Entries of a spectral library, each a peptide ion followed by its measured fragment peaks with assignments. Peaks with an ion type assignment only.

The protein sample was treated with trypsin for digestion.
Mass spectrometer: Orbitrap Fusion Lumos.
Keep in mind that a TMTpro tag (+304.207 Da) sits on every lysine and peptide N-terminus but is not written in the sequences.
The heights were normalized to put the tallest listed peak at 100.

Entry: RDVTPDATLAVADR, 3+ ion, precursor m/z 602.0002
494.773:100(b6++) 816.456:79(y8) 175.119:61(y1) 1028.537:53(y10) 672.875:51(b10++) 531.288:49(y5) 637.358:38(b9++) 580.814:34(b8++) 644.373:25(y6) 288.674:21(b2++)
595.997:20(precursor-H2O+++) 745.412:20(y7) 559.315:20(b2-NH3) 460.251:20(y4) 571.810:20(b8-H2O++) 815.439:20(b13++) 530.291:16(b7++) 931.483:15(y9) 388.734:14(b4++) 1228.651:13(y12)
361.183:13(y3) 759.435:13(b4-NH3) 1129.583:12(y11) 658.384:11(b3-NH3) 273.119:11(y2-NH3) 344.156:11(y3-NH3) 628.350:10(b9-H2O++) 379.726:9(b4-H2O++) 988.534:8(b6) 722.408:7(b11++)
1160.619:7(b8) 1343.679:6(y13) 443.226:6(y4-NH3) 213.087:6(int PD) 776.455:6(b4) 284.124:5(int PDA) 1142.619:4(b8-H2O) 385.171:4(int TPDA)
Assignment confidence: 99%

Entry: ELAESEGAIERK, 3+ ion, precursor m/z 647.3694
434.256:100(b1) 489.306:85(y6++) 451.320:84(y1) 305.214:82(tag ion) 747.420:77(b4) 719.436:58(y3-NH3) 753.926:56(y11++) 618.378:54(b3) 597.342:47(y8++) 304.213:46(y2++)
547.340:45(b2) 1322.724:40(y9) 963.498:39(b6) 1393.755:38(y10) 1193.680:34(y8) 1091.551:33(b8) 977.599:27(y6) 1020.515:20(b7) 641.696:19(precursor-NH3+++) 697.382:19(y10++)
1506.844:17(y11) 607.418:17(y2) 406.261:16(a1) 1106.646:14(y7) 1333.676:13(b10) 960.577:12(y6-NH3)
Assignment confidence: 99%

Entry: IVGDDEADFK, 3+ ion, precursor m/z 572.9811
451.319:100(y1) 418.298:80(b1) 804.441:60(b5) 517.366:40(b2) 598.387:39(y2) 713.414:32(y3) 689.414:31(b4) 120.081:24(F immonium) 933.482:19(b6) 390.303:18(a1)
305.214:17(tag ion) 581.361:14(y2-NH3) 245.076:13(int DE) 1119.547:11(b8) 784.451:8(y4) 387.150:7(int VGDD) 288.082:5(int GDD) 299.698:5(y2++) 231.060:4(int DD) 360.103:4(int DDE)
272.123:3(int VGD) 766.444:3(y4-H2O) 1004.525:2(b7)
Assignment confidence: 99%